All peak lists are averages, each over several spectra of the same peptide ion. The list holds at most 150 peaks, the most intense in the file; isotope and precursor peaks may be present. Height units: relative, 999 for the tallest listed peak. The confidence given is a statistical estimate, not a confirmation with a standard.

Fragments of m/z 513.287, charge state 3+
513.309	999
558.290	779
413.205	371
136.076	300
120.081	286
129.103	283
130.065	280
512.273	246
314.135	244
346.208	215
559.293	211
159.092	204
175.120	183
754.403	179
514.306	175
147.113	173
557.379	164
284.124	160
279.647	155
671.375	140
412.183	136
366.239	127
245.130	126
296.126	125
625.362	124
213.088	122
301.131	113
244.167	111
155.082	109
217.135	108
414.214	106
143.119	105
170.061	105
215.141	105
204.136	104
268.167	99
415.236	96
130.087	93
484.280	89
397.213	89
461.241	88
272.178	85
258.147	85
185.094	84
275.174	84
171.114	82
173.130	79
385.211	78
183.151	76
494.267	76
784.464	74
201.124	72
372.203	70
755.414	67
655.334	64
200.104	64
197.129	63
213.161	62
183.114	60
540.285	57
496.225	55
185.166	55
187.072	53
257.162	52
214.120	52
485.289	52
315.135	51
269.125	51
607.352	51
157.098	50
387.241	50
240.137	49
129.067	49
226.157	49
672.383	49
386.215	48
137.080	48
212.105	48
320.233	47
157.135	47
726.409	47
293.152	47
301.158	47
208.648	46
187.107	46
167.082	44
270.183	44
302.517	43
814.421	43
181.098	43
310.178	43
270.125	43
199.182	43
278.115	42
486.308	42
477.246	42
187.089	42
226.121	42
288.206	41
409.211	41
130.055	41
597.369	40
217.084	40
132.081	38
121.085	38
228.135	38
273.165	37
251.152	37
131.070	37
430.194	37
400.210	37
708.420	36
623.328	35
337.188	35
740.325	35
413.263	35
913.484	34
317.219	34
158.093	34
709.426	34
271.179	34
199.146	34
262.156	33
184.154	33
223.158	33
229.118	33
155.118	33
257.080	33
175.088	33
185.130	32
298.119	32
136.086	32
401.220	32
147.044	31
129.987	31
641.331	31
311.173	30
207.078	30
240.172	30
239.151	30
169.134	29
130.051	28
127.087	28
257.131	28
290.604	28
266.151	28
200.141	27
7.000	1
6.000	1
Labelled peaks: y1 = 147.113 | y2 = 275.174 | y3 = 346.208 | y4 = 461.241 | y5 = 558.290 | y5(2+) = 279.647 | y6 = 671.375 | y7 = 784.464 | y8 = 913.484 | b2 = 185.094 | b3 = 314.135 | b4 = 413.205 | b6 = 625.362 | b7 = 754.403 | y1-H2O = 129.103 | y1-NH3 = 130.087 | y2-H2O = 257.162 | y2-NH3 = 258.147 | y5-H2O = 540.285 | b2-H2O = 167.082 | b3-H2O = 296.126 | b5-H2O = 494.267 | b6-H2O = 607.352 | a2 = 157.098 | a4 = 385.211 | a6 = 597.369 | a7 = 726.409 | internal-PDA = 284.124 | internal-DAQ = 315.135 | internal-LPDA = 397.213 | internal-PDAQ = 412.183 | b4 iso1 = 414.214 | y5 iso1 = 559.293 | y6 iso1 = 672.383 | b7 iso1 = 755.414
Matches:
#1 PSEVVLEILPDAQK [99%]
Mods: none
Calculated mass: 1536.8399 Da
Intensity explained: 37%
Backbone bonds with an ion: 11 of 13
Source protein: Arsenate reductase (arsC, P0AB96)
Residues: 108-121
Taxon: Escherichia coli

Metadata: Sampled organism(s): Escherichia coli. Fragmented using HCD.